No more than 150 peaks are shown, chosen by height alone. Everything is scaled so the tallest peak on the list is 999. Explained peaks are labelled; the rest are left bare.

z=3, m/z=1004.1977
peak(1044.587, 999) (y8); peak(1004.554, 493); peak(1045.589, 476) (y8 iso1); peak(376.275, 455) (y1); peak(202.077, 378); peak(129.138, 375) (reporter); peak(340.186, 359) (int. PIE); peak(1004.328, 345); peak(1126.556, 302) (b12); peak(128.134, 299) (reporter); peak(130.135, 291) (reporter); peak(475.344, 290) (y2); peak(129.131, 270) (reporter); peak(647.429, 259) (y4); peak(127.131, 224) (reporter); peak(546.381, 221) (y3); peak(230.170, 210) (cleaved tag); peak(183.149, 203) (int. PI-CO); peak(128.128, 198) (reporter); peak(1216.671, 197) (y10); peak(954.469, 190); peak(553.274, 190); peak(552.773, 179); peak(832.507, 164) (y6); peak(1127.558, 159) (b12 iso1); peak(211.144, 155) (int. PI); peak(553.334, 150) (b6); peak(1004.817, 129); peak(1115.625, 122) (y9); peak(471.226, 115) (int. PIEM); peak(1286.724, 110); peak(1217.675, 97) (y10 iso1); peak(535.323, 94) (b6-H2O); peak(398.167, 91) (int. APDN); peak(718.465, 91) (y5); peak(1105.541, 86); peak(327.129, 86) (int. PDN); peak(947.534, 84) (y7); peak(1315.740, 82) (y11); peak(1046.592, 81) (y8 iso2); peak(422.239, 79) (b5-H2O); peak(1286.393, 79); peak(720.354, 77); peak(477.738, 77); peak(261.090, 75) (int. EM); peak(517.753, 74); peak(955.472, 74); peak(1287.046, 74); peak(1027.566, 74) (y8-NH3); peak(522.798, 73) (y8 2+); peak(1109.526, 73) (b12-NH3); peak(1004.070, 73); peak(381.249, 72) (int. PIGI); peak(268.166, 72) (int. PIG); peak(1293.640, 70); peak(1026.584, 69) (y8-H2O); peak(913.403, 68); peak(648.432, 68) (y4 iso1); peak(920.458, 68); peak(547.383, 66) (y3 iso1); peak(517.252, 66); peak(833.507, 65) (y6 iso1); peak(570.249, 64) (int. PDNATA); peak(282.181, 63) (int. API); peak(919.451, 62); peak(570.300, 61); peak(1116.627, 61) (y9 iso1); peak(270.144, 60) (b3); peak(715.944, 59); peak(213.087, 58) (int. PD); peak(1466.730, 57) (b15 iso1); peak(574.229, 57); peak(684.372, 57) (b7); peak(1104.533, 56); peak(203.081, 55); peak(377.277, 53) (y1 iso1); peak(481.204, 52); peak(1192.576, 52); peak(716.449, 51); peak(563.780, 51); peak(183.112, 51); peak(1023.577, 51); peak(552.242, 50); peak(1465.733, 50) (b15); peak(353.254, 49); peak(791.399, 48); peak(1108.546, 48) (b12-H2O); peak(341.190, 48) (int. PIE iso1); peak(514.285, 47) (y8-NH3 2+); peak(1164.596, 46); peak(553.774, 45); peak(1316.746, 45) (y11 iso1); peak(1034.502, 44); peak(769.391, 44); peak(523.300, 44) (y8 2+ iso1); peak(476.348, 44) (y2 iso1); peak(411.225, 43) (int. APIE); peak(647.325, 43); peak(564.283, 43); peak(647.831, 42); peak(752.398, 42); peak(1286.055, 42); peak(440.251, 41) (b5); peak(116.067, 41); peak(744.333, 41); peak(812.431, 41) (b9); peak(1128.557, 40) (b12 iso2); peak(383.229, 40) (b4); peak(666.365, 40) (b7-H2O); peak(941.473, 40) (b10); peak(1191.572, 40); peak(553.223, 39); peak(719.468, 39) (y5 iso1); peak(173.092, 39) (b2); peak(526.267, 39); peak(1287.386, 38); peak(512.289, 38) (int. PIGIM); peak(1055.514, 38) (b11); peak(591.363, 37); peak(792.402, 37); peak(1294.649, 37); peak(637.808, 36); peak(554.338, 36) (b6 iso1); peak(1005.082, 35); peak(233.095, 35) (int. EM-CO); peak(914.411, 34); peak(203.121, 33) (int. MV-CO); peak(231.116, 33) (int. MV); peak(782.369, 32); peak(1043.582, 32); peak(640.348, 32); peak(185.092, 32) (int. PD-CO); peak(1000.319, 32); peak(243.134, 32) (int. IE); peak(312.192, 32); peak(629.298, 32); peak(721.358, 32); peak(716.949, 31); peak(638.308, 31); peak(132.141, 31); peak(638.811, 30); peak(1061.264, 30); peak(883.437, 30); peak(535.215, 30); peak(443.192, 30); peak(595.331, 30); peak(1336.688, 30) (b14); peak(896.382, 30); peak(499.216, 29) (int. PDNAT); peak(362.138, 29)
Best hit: TAPIGIMGAENAPIEMVVTAPDNATAVK(tmt) [high, 99%]
Formula: C128[13C]4H221N32[15N]O42S2 | Calculated mass: 3009.5718 Da | Error: -0.2 ppm | Backbone bonds with an ion: 23 of 27 | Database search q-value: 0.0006 | Order not fixed by the main ion series: T1-A2, G8-A9, P13-I14, M16-V17

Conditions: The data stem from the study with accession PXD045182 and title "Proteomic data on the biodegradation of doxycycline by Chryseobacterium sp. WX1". The analysed material came from Chryseobacterium sp. P567. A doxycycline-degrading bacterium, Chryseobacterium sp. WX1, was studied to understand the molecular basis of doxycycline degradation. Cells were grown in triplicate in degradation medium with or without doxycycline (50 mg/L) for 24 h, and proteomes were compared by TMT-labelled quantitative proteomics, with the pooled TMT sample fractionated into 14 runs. Sample details: strain: WX1; material: cells; time: 24 h; medium: doxycycline degradation medium. Proteins were proteolysed with trypsin. Recorded with HCD fragmentation (instrument: Orbitrap Exploris 480).